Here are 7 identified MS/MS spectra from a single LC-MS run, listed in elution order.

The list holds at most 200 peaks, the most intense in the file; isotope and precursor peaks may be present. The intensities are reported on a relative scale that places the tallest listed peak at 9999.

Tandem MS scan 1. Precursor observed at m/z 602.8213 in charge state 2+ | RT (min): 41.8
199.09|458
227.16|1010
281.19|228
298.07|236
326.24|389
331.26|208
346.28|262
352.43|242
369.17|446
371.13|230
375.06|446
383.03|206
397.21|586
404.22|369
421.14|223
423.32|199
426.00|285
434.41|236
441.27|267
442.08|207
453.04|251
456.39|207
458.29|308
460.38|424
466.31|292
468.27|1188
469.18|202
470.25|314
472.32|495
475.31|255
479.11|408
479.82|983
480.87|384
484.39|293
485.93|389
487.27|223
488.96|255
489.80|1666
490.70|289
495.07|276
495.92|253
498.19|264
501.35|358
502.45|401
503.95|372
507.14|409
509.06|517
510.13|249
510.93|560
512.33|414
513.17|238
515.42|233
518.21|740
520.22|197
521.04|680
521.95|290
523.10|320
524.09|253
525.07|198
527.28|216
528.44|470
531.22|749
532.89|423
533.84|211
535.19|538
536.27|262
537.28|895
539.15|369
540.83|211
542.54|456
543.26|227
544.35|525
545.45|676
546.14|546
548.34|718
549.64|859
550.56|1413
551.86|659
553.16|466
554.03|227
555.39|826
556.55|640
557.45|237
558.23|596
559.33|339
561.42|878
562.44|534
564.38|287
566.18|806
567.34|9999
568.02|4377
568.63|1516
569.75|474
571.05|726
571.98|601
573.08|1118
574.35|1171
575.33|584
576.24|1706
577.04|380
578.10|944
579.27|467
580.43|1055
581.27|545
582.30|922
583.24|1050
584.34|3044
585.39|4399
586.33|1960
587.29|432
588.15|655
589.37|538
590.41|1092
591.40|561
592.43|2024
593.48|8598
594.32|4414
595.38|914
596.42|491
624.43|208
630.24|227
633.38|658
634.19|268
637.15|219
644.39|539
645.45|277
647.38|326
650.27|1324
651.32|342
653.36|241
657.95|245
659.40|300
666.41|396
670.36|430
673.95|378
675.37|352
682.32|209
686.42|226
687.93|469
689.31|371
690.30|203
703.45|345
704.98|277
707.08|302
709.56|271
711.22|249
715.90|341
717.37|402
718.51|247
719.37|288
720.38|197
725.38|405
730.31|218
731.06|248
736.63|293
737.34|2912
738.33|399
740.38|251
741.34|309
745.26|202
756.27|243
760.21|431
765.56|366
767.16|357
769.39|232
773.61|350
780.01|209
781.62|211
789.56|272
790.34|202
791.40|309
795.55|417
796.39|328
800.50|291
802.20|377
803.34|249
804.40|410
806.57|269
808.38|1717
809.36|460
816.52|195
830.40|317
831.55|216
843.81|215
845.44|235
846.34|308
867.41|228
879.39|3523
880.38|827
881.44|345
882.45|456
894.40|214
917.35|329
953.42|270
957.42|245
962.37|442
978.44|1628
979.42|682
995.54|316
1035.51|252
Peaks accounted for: {"650.27": "y5", "737.34": "y6 +S", "808.38": "y7 +A", "879.39": "y8 +A", "978.44": "y9 +V", "489.80": "y9^2", "227.16": "b2 +LL", "326.24": "b3 +V", "468.27": "b5 +AA", "555.39": "b6 +S", "670.36": "b7 +D", "830.40": "b8 +C[Carbamidomethyl]", "537.28": "b6-18", "593.48": "parent-18^2", "469.18": "b5 13C", "651.32": "y5 13C", "738.33": "y6 13C", "809.36": "y7 13C", "831.55": "b8 13C", "880.38": "y8 13C", "979.42": "y9 13C"}
Top hit: LLVAASDC[Carbamidomethyl]SLR
How sure: 99%
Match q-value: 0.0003
Residues whose order the peaks leave open: S9-R11

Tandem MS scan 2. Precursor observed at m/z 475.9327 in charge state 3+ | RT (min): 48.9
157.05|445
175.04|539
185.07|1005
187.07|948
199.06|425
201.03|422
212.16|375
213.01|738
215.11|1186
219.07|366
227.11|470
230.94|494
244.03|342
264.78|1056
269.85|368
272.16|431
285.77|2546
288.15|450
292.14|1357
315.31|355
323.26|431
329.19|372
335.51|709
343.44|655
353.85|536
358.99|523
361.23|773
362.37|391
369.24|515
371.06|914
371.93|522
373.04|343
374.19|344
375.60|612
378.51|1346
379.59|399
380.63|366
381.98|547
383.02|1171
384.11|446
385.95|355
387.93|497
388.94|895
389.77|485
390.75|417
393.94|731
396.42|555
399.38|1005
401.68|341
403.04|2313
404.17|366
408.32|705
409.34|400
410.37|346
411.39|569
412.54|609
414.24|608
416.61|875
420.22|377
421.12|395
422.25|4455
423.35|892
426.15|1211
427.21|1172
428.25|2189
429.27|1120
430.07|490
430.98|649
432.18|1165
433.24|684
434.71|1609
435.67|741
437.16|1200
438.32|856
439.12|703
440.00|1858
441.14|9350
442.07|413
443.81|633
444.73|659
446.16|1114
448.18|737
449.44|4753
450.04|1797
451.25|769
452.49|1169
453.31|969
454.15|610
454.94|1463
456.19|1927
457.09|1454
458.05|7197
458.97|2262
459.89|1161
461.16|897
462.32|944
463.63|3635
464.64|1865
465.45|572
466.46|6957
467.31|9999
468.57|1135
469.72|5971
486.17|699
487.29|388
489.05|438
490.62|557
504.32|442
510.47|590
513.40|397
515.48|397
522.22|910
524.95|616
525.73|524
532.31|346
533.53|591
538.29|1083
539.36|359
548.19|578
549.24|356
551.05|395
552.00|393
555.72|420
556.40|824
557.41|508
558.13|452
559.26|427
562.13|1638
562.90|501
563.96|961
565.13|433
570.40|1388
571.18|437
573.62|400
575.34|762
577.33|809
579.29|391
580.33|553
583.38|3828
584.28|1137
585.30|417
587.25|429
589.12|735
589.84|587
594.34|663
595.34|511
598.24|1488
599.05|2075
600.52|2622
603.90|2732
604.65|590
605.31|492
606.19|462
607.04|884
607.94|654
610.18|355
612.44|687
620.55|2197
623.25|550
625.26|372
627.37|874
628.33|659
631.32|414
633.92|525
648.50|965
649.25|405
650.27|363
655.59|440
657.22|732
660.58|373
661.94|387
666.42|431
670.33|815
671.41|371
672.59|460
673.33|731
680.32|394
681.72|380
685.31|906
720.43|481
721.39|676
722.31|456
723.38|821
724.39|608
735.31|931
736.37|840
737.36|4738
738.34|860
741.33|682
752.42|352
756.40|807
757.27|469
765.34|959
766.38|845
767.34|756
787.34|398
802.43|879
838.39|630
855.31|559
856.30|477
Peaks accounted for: {"583.38": "y5", "670.33": "y6 +S", "556.40": "b5", "685.31": "b6 +E", "756.40": "b7 +A", "422.25": "b8^2 +S", "538.29": "b5-18", "185.07": "a2", "539.36": "b5-18 13C", "584.28": "y5 13C", "671.41": "y6 13C", "757.27": "b7 13C"}
Top hit: LVETIEASPPEIK
How sure: 98%
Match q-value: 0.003
Residues whose order the peaks leave open: L1-I5, P9-K13

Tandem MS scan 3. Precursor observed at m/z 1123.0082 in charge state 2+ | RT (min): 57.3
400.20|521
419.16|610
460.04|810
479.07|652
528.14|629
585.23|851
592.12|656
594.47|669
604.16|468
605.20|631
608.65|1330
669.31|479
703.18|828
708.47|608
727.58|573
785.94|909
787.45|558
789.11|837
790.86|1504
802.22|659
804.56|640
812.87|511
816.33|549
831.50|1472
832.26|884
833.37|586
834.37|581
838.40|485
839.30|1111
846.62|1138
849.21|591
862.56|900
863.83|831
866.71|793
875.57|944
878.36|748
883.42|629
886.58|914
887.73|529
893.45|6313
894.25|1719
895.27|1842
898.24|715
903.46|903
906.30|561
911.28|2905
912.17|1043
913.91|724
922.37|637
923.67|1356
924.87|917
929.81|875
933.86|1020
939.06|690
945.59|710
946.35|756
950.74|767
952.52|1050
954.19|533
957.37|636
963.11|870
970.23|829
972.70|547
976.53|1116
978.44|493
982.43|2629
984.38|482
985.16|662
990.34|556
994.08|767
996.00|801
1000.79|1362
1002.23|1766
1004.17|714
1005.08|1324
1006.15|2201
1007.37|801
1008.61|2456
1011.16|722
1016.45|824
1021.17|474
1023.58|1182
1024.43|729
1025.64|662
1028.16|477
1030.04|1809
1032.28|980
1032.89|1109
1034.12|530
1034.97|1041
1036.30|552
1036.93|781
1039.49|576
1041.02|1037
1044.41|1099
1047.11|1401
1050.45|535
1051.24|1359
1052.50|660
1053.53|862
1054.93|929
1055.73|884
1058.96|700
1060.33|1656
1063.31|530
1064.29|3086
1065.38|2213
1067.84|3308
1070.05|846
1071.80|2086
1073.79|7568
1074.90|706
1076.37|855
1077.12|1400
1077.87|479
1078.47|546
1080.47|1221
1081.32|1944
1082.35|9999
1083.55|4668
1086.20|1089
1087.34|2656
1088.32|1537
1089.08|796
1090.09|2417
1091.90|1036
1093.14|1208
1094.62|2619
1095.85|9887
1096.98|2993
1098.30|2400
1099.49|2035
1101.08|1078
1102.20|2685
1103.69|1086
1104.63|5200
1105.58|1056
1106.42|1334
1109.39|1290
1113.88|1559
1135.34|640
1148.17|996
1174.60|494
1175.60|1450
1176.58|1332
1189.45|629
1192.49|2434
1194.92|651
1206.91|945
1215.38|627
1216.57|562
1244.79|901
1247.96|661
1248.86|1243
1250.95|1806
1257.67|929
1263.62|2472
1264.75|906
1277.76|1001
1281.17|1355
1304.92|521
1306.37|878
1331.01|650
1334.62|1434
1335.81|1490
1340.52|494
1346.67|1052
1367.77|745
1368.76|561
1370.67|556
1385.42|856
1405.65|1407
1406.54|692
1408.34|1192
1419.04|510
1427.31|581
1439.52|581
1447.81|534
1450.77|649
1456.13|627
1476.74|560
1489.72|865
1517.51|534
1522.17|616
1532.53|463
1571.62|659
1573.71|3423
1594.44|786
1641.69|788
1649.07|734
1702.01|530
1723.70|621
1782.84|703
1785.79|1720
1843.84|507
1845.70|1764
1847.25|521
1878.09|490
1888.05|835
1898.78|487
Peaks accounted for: {"604.16": "y6", "1192.49": "y12", "1263.62": "y13 +A", "1334.62": "y14 +A", "1405.65": "y15 +A", "1476.74": "y16 +A", "1573.71": "y17 +P", "1785.79": "y19 +PD", "1030.04": "y22^2 +SAD", "460.04": "b5", "911.28": "b10", "982.43": "b11 +A", "1053.53": "b12 +A", "1340.52": "b15 +ADT", "1641.69": "b18 +TSL", "1898.78": "b21 +ADA", "400.20": "y4-18", "1174.60": "y12-18", "1106.42": "b13-18", "883.42": "a10", "893.45": "y19^2 or b10-18", "1113.88": "parent-18^2", "912.17": "b10 13C", "1264.75": "y13 13C", "1335.81": "y14 13C", "1406.54": "y15 13C"}
Top hit: DASADPDPAAAAADTTSLADAEAK
How sure: 90%
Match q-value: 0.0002
Residues whose order the peaks leave open: D1-A2, S3-D5, P6-D7, A13-T15, T16-L18, A19-A21, E22-K24

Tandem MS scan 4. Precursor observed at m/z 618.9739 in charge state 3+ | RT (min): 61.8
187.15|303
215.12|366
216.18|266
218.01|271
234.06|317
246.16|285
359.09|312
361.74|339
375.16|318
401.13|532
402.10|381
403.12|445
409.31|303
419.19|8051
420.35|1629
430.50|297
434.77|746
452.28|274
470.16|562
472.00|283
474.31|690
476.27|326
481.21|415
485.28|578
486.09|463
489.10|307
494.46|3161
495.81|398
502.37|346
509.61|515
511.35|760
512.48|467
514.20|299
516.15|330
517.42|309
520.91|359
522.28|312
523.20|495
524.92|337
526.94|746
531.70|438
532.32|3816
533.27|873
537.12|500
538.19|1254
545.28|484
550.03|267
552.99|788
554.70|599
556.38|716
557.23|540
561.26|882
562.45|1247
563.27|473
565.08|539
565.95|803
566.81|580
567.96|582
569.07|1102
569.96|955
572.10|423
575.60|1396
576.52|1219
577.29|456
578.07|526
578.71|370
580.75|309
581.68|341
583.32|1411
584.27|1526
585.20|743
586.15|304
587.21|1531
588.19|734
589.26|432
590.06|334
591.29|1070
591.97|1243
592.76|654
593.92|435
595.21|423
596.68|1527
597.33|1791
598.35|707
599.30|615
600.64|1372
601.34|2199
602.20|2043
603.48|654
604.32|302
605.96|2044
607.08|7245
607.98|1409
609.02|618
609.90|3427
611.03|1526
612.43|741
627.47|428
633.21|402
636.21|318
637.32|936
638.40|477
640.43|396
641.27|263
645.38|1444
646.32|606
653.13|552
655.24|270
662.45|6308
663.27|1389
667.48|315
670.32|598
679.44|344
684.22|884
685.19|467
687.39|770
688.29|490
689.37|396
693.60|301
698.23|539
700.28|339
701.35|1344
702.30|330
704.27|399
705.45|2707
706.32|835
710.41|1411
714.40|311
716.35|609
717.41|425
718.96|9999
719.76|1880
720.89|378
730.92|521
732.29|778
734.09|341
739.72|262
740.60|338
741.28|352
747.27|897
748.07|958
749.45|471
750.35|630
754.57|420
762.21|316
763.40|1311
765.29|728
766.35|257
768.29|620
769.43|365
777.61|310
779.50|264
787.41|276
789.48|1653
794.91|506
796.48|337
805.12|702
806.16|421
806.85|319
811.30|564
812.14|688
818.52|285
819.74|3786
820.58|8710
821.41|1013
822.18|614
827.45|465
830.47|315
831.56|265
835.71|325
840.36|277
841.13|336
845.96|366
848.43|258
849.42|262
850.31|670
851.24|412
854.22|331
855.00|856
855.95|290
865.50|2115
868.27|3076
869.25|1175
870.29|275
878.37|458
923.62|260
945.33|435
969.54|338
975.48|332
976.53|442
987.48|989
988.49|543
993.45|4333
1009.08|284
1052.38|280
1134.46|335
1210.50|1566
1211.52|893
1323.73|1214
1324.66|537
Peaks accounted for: {"419.19": "y4", "532.32": "y5 +L", "645.38": "y6 +L", "987.48": "y10", "494.46": "y10^2", "868.27": "b8", "1052.38": "b10 +PS", "1210.50": "b12 +SA", "605.96": "b12^2", "1323.73": "b13 +L", "662.45": "b13^2", "718.96": "b14^2 +L", "747.27": "b15^2 +G", "855.00": "b17^2 +QS", "561.26": "b11-18^2", "420.35": "y4 13C", "533.27": "y5 13C", "646.32": "y6 13C", "869.25": "b8 13C", "988.49": "y10 13C", "1211.52": "b12 13C", "1324.66": "b13 13C"}
Top hit: LGMGTNMYPSSALLGQSK
How sure: 90%
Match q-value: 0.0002
Residues whose order the peaks leave open: L1-Y8, P9-S10, S11-A12, Q16-S17

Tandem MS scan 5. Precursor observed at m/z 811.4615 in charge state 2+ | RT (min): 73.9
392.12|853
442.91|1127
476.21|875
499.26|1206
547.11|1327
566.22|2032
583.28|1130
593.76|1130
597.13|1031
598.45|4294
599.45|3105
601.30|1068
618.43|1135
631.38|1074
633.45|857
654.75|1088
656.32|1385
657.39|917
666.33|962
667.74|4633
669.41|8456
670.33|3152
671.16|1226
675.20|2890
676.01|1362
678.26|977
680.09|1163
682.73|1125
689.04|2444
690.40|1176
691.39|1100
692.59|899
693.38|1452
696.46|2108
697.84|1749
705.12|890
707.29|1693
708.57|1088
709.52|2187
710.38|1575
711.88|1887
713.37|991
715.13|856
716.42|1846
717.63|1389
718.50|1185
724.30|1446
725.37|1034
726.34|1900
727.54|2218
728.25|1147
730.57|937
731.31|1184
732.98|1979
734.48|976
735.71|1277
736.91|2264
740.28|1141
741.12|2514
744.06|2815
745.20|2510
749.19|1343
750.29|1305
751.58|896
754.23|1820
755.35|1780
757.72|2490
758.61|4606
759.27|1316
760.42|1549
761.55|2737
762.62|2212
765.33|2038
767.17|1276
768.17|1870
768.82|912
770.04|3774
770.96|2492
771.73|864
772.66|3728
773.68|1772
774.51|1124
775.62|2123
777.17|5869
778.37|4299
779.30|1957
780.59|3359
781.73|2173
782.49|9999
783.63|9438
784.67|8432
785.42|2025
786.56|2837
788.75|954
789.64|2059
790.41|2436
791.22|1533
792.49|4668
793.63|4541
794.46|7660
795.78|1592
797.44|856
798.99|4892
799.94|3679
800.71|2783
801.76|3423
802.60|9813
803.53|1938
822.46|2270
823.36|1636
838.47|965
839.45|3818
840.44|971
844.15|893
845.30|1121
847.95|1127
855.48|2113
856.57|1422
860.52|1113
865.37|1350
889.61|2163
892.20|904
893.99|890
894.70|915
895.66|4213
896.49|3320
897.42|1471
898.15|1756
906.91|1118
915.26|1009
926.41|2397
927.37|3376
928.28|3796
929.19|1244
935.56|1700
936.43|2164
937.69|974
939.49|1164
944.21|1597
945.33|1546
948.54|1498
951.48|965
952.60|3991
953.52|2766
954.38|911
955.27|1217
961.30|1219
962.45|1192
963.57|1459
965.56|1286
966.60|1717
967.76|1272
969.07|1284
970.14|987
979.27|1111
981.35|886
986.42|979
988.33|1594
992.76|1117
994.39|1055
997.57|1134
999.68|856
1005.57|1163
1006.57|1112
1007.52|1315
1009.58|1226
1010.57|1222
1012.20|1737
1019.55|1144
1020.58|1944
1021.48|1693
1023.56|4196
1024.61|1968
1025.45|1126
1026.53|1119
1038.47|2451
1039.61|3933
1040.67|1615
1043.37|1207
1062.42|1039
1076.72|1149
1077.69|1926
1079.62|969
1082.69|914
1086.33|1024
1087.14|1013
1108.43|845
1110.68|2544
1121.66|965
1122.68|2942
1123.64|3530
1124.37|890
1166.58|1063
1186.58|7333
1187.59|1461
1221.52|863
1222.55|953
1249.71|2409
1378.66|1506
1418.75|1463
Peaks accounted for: {"656.32": "y6", "727.54": "y7 +A", "855.48": "y8 +Q", "926.41": "y9 +A", "1039.61": "y10 +L", "1110.68": "y11 +A", "583.28": "b6", "696.46": "b7 +L", "895.66": "b9 +AQ", "966.60": "b10 +A", "1023.56": "b11 +G", "1249.71": "b13 +LL", "802.60": "parent-18^2", "856.57": "y8 13C", "967.76": "b10 13C", "1024.61": "b11 13C", "1040.67": "y10 13C"}
Top hit: EPITAALAQAGLLEPK
How sure: 90%
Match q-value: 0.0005
Residues whose order the peaks leave open: E1-A5, E14-K16

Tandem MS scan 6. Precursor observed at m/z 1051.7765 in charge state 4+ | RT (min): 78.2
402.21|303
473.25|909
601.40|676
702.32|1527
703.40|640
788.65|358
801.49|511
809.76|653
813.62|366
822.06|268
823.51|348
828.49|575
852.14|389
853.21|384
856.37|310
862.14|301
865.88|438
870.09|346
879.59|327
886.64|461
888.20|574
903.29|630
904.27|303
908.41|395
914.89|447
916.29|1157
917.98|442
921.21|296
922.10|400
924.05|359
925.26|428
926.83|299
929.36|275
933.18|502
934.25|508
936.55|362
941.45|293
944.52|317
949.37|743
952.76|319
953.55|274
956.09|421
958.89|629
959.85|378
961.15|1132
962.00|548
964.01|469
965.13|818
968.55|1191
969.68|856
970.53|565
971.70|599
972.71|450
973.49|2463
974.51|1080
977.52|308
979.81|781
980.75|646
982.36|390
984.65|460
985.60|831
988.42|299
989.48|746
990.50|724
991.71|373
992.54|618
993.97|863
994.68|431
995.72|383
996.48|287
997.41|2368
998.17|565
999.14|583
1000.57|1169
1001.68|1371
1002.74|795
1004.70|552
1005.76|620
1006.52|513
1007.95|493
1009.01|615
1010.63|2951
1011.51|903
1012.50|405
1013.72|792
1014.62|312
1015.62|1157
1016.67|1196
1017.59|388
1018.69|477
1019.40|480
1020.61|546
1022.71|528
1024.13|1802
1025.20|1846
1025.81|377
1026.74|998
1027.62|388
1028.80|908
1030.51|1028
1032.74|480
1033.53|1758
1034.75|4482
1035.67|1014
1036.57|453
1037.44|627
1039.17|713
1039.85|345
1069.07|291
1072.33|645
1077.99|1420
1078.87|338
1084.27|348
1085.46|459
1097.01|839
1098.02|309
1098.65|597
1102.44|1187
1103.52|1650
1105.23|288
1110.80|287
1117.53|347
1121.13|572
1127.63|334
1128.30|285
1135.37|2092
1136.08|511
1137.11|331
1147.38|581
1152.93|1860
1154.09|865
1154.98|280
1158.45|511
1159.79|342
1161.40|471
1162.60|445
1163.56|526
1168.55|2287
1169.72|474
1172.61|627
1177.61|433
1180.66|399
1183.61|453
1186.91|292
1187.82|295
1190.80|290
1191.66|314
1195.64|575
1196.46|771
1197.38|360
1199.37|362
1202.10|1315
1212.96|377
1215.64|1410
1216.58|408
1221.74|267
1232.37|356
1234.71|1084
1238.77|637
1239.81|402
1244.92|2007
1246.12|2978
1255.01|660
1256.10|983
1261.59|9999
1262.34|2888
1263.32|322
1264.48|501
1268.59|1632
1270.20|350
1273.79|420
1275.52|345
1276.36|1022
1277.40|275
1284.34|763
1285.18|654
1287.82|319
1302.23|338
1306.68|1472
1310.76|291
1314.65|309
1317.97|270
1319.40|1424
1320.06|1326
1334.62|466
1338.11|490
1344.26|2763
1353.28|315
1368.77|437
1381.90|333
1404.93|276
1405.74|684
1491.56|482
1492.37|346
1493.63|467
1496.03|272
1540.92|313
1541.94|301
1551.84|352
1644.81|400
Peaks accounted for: {"402.21": "y3 +NLR", "473.25": "y4 +A", "601.40": "y5 +Q", "702.32": "y6 +T", "801.49": "y7 +V", "973.49": "y9 +GD", "1102.44": "y10 +E", "1215.64": "y11 +L", "1314.65": "y12 +V", "1000.57": "y19^2", "961.15": "y27^3", "1261.59": "y35^3", "992.54": "b9", "1103.52": "b20^2", "997.41": "b28^3", "1034.75": "b29^3 +L", "1077.99": "b30^3 +E", "1097.01": "b31^3 +G", "1135.37": "b32^3 +D", "1168.55": "b33^3 +V", "1202.10": "b34^3 +T", "1244.92": "b35^3 +Q", "1268.59": "b36^3 +A", "1344.26": "b38^3 +NL", "1306.68": "b12-18 or b37^3", "703.40": "y6 13C", "1216.58": "y11 13C"}
Top hit: FGFAPLDPFFQGHQASTEVKPAFGGQQVLEGDVTQANLR
How sure: 99%
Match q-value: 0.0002
Residues whose order the peaks leave open: F1-A4, P5-F9, F10-G12, H13-K20, P21-Q27, N37-L38

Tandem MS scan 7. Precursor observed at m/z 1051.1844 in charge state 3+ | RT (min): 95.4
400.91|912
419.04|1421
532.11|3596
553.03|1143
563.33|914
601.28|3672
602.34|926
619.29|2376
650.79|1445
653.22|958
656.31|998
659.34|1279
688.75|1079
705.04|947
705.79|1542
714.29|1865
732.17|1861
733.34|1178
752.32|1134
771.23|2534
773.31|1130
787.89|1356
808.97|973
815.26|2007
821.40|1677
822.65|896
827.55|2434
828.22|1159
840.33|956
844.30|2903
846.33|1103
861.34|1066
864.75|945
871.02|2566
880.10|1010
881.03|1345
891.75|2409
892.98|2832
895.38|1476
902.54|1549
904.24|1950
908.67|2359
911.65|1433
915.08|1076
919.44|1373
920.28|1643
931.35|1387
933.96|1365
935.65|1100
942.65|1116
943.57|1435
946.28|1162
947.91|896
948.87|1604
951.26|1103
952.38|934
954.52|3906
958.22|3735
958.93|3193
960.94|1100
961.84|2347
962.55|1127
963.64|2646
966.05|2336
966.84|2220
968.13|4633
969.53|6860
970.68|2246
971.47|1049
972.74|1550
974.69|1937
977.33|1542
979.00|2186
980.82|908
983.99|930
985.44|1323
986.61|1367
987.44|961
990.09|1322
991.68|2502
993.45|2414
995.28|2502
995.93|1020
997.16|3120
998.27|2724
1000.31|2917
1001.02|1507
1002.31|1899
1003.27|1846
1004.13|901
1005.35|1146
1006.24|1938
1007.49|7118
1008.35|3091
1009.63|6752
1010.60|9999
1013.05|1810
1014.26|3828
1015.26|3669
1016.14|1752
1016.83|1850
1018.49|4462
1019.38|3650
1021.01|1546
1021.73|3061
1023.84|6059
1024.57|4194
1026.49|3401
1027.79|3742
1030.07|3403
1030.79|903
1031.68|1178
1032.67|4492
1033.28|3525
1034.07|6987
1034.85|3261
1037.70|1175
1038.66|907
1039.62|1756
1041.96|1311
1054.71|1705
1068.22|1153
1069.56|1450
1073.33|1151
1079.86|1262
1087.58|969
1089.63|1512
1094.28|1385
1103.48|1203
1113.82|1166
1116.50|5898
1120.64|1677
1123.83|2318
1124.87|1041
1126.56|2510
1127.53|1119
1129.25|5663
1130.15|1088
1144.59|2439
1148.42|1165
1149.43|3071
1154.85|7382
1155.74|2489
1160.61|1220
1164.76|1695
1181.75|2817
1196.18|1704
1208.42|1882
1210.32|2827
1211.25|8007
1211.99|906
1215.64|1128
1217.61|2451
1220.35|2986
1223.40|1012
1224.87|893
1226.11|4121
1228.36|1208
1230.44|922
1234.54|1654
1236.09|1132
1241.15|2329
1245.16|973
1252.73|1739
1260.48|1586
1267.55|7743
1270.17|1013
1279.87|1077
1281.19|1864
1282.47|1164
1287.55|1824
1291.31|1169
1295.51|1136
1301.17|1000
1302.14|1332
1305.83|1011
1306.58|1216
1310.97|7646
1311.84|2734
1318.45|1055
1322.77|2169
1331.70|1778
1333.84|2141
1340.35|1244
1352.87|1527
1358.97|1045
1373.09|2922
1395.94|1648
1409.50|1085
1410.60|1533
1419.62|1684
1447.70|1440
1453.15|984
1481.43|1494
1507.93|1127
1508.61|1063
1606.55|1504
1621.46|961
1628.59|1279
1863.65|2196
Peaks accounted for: {"1234.54": "y11", "1331.70": "y12 +P", "787.89": "y14^2 +KD", "880.10": "y16^2 +AL", "958.93": "y18^2 +AS", "1007.49": "y19^2 +P", "1129.25": "y21^2 +DQ", "1267.55": "y23^2 +IY", "1310.97": "y24^2 +S", "1014.26": "y28^3", "419.04": "b4", "532.11": "b5 +L", "619.29": "b6 +S", "895.38": "b8 +IY", "1010.60": "b9 +D", "1306.58": "b12 +QPA", "1352.87": "b25^2", "601.28": "b6-18", "602.34": "b6-18 13C"}
Top hit: [Gln->pyro-Glu]-QGSYLSIYDQPASALKDPIIDMINSSVDK
How sure: 99%
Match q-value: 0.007
Residues whose order the peaks leave open: G2-Y4, I7-Y8, A14-L15, K16-D17, I19-S25, S26-K29

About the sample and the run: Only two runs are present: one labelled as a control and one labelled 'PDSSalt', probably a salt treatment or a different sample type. Digest: trypsin. Frag. method: CID. The fragment scans are low resolution (about ±0.5 m/z).